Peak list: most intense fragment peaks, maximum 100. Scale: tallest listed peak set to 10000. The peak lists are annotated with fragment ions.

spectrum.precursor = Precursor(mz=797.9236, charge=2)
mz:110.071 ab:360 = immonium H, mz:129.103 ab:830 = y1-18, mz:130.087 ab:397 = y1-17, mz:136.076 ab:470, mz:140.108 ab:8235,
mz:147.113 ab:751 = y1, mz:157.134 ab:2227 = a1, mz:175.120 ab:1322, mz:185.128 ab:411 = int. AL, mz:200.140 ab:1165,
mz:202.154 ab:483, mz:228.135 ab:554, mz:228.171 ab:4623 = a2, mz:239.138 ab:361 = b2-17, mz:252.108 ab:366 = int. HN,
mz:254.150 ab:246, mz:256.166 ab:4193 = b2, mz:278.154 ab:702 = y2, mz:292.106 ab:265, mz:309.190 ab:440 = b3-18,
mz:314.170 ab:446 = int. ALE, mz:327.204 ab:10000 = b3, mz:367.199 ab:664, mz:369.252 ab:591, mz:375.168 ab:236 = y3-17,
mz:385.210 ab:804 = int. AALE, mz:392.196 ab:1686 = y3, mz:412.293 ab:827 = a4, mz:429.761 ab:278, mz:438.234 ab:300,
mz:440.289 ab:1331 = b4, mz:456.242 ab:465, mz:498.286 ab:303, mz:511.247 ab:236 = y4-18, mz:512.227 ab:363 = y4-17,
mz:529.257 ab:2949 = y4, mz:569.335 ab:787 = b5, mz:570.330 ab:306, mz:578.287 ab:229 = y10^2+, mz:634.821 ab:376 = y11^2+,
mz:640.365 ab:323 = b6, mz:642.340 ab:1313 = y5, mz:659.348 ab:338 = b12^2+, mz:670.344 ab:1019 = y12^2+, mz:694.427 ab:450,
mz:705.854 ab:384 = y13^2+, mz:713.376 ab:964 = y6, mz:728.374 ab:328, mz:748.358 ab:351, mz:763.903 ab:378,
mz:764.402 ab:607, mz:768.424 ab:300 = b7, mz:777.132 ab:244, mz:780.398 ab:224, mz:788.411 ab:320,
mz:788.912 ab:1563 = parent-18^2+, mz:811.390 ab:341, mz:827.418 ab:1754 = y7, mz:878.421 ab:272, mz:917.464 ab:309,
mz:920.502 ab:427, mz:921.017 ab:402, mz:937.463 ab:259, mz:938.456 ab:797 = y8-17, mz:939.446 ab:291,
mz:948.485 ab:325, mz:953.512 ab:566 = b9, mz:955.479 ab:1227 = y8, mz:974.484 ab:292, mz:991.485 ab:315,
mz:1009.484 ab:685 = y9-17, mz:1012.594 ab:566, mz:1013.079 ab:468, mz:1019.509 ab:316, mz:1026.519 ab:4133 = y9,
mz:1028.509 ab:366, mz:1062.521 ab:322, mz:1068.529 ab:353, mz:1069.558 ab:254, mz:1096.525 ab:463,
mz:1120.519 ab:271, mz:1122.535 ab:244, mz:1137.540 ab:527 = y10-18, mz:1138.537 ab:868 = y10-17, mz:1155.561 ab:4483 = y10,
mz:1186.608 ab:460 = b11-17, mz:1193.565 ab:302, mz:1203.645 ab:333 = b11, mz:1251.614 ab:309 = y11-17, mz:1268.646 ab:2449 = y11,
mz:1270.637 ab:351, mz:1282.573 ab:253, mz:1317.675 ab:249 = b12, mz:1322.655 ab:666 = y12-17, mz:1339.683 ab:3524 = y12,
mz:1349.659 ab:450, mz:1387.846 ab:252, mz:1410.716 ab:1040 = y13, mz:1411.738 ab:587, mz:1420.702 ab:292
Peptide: K(+56.03)AALEAQNALHNMK
Probability correct: 85%
Chemical formula: C68H115N21O21S | Calculated monoisotopic mass: 1593.8297 Da | Protein match: CUGBP Elav-like family member 1 (CELF1, Q92879)

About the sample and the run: Source organism: Homo sapiens. Sample details: strain: U2OS; material: cells (histone gel bands from total extract). Cleavage enzyme: trypsin. Instrument = Q Exactive HF; fragmentation = HCD.